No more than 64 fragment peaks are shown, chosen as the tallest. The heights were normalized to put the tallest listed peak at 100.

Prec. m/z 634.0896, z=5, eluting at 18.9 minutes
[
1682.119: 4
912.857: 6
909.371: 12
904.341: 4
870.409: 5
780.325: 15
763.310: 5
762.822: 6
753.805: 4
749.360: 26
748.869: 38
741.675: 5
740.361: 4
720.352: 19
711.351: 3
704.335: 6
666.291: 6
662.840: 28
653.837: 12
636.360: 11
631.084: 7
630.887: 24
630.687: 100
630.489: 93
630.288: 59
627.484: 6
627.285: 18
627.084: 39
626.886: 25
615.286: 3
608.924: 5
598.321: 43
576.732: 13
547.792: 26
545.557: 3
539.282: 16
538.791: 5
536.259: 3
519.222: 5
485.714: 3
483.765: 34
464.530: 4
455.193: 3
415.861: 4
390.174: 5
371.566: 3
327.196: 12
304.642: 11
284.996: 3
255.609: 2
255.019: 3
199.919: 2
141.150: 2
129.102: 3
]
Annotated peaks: 630.687 precursor-17^5+ 13C | 630.489 precursor-17^5+ | 630.288 precursor-18^5+ | 598.321 y10^2+ | 748.869 y13^2+ | 483.765 y8^2+ | 662.840 y11^2+ | 547.792 y9^2+ | 630.887 precursor-17^5+ 13C2 | 720.352 y12^2+ | 539.282 y9-17^2+ | 780.325 b7-17 | 576.732 b10-18^2+ | 653.837 y11-18^2+ | 909.371 b8-17 | 327.196 y5^2+ | 304.642 b5-18^2+ | 636.360 y5-17 | 631.084 precursor-17^5+ 13C3 | 704.335 y18^3+ | 762.822 b13-17^2+ | 666.291 b6-17 | 390.174 b7-18^2+ | 519.222 b9-18^2+ | 711.351 y12-18^2+ | 455.193 b8-17^2+
Proposed peptides:
* QPREDGNEEDKENQGDETQGQQPPQRR as its M+1 isotope 0.55
* QPREDGNEEDKENQ[Deamidated]GDETQGQQPPQRR 0.15
* QPREDGNEEDKEN[Deamidated]QGDETQGQQPPQRR 0.10
* Q[Deamidated]PREDGNEEDKENQGDETQGQQPPQRR 0.05
Organism: Homo sapiens

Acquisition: The biological material was derived from Homo sapiens. Proteins were subjected to digestion with trypsin. The method of fragmentation was HCD.